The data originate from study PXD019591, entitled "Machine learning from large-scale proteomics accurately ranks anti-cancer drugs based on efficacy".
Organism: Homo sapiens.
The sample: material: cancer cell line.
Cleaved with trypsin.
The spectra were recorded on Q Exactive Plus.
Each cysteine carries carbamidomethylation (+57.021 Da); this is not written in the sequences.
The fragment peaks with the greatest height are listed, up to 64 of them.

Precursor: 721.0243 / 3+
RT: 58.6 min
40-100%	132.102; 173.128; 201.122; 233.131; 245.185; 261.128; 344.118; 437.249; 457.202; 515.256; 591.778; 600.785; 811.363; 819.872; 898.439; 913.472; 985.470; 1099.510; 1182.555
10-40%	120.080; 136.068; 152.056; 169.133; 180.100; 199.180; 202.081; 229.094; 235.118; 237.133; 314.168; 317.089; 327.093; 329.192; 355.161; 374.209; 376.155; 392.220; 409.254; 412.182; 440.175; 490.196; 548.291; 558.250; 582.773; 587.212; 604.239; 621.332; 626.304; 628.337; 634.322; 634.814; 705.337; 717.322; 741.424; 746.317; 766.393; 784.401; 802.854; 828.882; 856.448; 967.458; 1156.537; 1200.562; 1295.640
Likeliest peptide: SIVHPSYNSNTLNNDIM(ox)LI [0.99]
Modified residues: oxidation on M17
Molecular formula: C93H149N25O32S
Error: -0.5 ppm
Intensity explained: 65%
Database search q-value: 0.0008
Protein match: Serine protease 1 (PRSS1, P00760)
Position in protein: 93-111
Protein's organism: Bos taurus
Precursor neutral mass: 2160.051 Da
Stretches of unproven order: S1-I2, V3-H4, P5-S6, L12-D15
Fragment annotation:
- 132.102: y1
- 245.185: y2
- 392.220: y3
- 201.122: b2
- 437.249: b4
- 621.332: b6
- 784.401: b7
- 898.439: b8
- 985.470: b9
- 1099.510: b10
- 1200.562: b11
- 600.785: b11 2+
- 828.882: b15 2+
- 374.209: y3-H2O
- 766.393: b7-H2O
- 967.458: b9-H2O
- 1182.555: b11-H2O
- 591.778: b11-H2O 2+
- 1295.640: b12-H2O
- 705.337: b13-H2O 2+
- 819.872: b15-H2O 2+
- 173.128: a2
- 409.254: a4
- 202.081: int. NS
- 229.094: int. NN
- 233.131: int. IM(ox)-CO
- 235.118: int. HP
- 237.133: int. VH
- 261.128: int. IM(ox)
- 344.118: int. NND
- 376.155: int. DIM(ox)
- 457.202: int. LNND
- 490.196: int. NDIM(ox)